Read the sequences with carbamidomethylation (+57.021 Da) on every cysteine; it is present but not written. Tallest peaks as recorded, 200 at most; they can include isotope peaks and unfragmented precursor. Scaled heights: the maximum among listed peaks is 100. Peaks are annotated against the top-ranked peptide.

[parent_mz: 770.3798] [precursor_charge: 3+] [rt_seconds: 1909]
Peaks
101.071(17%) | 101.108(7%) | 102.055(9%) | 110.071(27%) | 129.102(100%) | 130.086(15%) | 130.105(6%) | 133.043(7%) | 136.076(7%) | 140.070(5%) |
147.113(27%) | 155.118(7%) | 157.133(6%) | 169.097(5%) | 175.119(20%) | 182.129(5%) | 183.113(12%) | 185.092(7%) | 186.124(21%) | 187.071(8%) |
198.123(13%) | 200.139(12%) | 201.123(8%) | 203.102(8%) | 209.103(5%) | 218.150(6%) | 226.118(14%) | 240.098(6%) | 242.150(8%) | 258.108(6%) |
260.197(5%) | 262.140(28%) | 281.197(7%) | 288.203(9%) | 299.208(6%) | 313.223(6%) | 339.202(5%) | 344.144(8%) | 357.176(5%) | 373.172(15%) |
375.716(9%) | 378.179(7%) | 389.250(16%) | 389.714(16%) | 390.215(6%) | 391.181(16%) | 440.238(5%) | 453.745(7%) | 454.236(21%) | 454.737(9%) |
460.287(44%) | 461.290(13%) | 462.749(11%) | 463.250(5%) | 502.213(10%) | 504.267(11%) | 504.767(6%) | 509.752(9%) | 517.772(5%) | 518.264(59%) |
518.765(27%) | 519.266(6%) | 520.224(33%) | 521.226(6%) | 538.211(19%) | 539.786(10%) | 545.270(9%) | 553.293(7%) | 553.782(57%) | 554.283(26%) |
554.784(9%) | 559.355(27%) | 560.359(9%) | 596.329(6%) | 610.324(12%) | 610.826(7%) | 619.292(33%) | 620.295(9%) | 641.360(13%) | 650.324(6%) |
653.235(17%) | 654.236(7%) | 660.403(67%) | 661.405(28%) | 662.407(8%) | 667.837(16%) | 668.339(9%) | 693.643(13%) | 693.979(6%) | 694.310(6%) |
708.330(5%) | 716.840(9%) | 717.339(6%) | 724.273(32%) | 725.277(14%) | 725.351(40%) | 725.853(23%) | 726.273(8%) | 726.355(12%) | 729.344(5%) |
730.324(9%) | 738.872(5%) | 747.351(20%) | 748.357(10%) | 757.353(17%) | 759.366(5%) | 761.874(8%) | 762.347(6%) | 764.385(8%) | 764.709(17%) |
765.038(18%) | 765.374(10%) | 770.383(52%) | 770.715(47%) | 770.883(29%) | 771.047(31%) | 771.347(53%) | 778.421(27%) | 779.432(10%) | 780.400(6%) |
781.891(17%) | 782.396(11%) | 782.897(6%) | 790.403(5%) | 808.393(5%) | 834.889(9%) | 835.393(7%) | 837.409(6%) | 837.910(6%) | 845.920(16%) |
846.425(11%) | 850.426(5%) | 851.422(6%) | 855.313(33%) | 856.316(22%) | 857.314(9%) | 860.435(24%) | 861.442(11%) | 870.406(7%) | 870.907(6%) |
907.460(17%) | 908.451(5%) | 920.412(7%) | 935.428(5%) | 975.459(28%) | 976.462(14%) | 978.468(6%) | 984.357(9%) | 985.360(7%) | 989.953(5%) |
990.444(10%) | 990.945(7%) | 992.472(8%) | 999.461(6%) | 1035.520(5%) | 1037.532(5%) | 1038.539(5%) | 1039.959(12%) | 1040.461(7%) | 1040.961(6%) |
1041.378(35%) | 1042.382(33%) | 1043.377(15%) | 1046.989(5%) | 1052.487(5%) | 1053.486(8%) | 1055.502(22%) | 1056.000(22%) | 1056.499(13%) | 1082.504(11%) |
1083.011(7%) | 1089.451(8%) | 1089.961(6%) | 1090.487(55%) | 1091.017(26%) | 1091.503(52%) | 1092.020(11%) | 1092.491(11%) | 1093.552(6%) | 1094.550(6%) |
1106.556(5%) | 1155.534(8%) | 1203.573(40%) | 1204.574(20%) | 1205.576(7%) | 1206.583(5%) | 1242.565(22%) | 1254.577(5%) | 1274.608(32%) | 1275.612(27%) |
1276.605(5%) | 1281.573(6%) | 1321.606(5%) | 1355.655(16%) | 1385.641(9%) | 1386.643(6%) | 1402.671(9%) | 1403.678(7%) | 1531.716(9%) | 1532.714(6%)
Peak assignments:
| m/z | ion |
|---|---|
| 101.071 | imm. Q |
| 101.108 | a1 |
| 102.055 | imm. E |
| 110.071 | imm. H |
| 129.102 | y1-H2O |
| 130.086 | y1-NH3 |
| 130.105 | y1-H2O M+1 |
| 147.113 | y1 |
| 182.129 | b2-H2O |
| 183.113 | b2-NH3 |
| 200.139 | b2 |
| 209.103 | internal-AH |
| 240.098 | internal-QE-H2O |
| 242.150 | internal-LQ |
| 258.108 | internal-QE |
| 262.140 | y2 |
| 313.223 | b3 |
| 344.144 | internal-LDD |
| 357.176 | internal-DLQ |
| 373.172 | y3-H2O |
| 389.714 | b7++ |
| 390.215 | b7++ M+1 |
| 391.181 | y3 |
| 454.236 | b8++ |
| 454.737 | b8++ M+1 |
| 502.213 | y4-H2O |
| 509.752 | b9-NH3++ |
| 518.264 | b9++ |
| 518.765 | b9++ M+1 |
| 519.266 | b9++ M+2 |
| 520.224 | y4 |
| 521.226 | y4 M+1 |
| 545.270 | b10-NH3++ |
| 553.293 | b5-NH3 |
| 553.782 | b10++ |
| 554.283 | b10++ M+1 |
| 554.784 | b10++ M+2 |
| 610.324 | b11++ |
| 610.826 | b11++ M+1 |
| 619.292 | y5 |
| 620.295 | y5 M+1 |
| 641.360 | b6 |
| 667.837 | b12++ |
| 668.339 | b12++ M+1 |
| 716.840 | b13-NH3++ |
| 717.339 | b13-NH3++ M+1 |
| 725.351 | b13++ |
| 725.853 | b13++ M+1 |
| 726.355 | b13++ M+2 |
| 729.344 | y6-H2O |
| 730.324 | y6-NH3 |
| 747.351 | y6 |
| 748.357 | y6 M+1 |
| 757.353 | y13-H2O++ |
| 764.709 | p-NH3+++ |
| 765.038 | p-NH3+++ M+1 |
| 765.374 | p-NH3+++ M+2 |
| 770.383 | p+++ |
| 770.715 | p+++ M+1 |
| 771.047 | p+++ M+2 |
| 778.421 | b7 |
| 781.891 | b14++ |
| 782.396 | b14++ M+1 |
| 782.897 | b14++ M+2 |
| 834.889 | y14++ |
| 835.393 | y14++ M+1 |
| 837.409 | b15-NH3++ |
| 837.910 | b15-NH3++ M+1 |
| 845.920 | b15++ |
| 846.425 | b15++ M+1 |
| 860.435 | y7 |
| 861.442 | y7 M+1 |
| 870.406 | y15++ |
| 870.907 | y15++ M+1 |
| 907.460 | b8 |
| 975.459 | y8 |
| 976.462 | y8 M+1 |
| 989.953 | y17-H2O++ |
| 990.444 | y17-NH3++ |
| 990.945 | y17-NH3++ M+1 |
| 1035.520 | b9 |
| 1046.989 | y18-NH3++ |
| 1055.502 | y18++ |
| 1056.000 | y18++ M+1 |
| 1056.499 | y18++ M+2 |
| 1082.504 | y19-NH3++ |
| 1083.011 | y19-NH3++ M+1 |
| 1090.487 | y9 |
| 1091.017 | y19++ |
| 1106.556 | b10 |
| 1203.573 | y10 |
| 1204.574 | y10 M+1 |
| 1205.576 | y10 M+2 |
| 1206.583 | y10 M+3 |
| 1274.608 | y11 |
| 1275.612 | y11 M+1 |
| 1276.605 | y11 M+2 |
| 1385.641 | y12-NH3 |
| 1386.643 | y12-NH3 M+1 |
| 1402.671 | y12 |
| 1403.678 | y12 M+1 |
| 1531.716 | y13 |
| 1532.714 | y13 M+1 |
Candidate: KALQEAHQ(deam)QALDDLQVEEDK
Conf.: firm, 99%
Modifications: deamidation on Q8
Molecular formula: C97H157N27O38
Monoisotopic mass: 2308.1183 Da
Error: -0.3 ppm
Explained intensity: 59%
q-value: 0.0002
From protein: Myosin-6 (MYH6, P13533)
Protein positions: 999-1018
Organism: Homo sapiens
Precursor neutral mass: 2308.118 Da
Stretches of unproven order: Q4-E5

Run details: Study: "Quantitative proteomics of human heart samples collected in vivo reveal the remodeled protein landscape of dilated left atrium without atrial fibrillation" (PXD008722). Sampled organism(s): Homo sapiens. The sample: material: right atrium biopsy; clinical group: mitral valve regurgitation; fraction: 4. The peptides result from digestion with trypsin. How were the spectra acquired? On Q Exactive, using HCD.